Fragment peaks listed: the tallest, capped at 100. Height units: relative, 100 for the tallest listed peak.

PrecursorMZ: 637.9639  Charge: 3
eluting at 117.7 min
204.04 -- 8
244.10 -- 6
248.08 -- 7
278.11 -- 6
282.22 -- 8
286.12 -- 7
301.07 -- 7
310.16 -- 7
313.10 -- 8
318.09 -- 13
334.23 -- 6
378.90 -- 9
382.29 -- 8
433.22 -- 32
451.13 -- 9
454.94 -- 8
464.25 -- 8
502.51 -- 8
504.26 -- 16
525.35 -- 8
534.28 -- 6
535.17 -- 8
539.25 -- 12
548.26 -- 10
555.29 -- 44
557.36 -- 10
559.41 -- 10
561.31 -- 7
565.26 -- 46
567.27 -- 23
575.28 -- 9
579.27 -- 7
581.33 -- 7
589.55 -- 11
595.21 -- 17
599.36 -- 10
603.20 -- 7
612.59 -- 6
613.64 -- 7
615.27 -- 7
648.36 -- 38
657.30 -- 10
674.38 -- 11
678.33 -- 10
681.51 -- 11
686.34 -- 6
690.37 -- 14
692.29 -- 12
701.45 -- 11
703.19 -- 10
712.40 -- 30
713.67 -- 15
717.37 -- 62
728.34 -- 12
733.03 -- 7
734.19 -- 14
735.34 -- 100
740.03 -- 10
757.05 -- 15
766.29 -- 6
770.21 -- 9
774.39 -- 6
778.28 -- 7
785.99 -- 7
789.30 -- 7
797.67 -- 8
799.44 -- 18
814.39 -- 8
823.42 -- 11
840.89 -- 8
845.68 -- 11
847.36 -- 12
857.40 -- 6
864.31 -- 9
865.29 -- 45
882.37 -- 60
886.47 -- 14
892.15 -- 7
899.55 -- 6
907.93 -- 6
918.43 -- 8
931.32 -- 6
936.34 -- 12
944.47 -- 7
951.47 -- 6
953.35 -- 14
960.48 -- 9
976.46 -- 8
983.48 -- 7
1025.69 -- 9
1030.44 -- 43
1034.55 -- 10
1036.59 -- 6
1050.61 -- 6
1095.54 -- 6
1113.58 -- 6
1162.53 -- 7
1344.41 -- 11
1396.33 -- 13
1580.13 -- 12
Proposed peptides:
  GHSLAVFSC[Carbamidomethyl]AFSNTDNGK, probability 0.99
Calculated mass: 1910.8581 Da; Matched intensity: 37%; Precursor neutral mass: 1910.870 Da; Residues the ladder does not order: G1-S3, L4-V6, G17-K18
Ions assigned: 204.04 is y2; 282.22 is b3; 301.07 is y3-NH3; 318.09 is y3; 433.22 is y4; 534.28 is y5; 548.26 is y10-H2O++ or b6-NH3; 557.36 is y10++; 565.26 is b6; 589.55 is b11++; 648.36 is y6; 674.38 is y12++; 712.40 is b7; 735.34 is y7; 799.44 is b8; 864.31 is y8-H2O; 882.37 is y8; 953.35 is y9; 1030.44 is b10; 1095.54 is y10-H2O; 1113.58 is y10

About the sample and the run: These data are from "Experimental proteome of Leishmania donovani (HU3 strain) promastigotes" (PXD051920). The sample material stems from Leishmania donovani. The sample: strain: HU3; material: promastigote cells; time: mid-logarithmic growth phase; medium: RPMI with 10% fetal bovine serum and hemin. Protease used: trypsin. The measurements were made on LTQ Orbitrap Velos. Fragment tolerance: 0.5 m/z.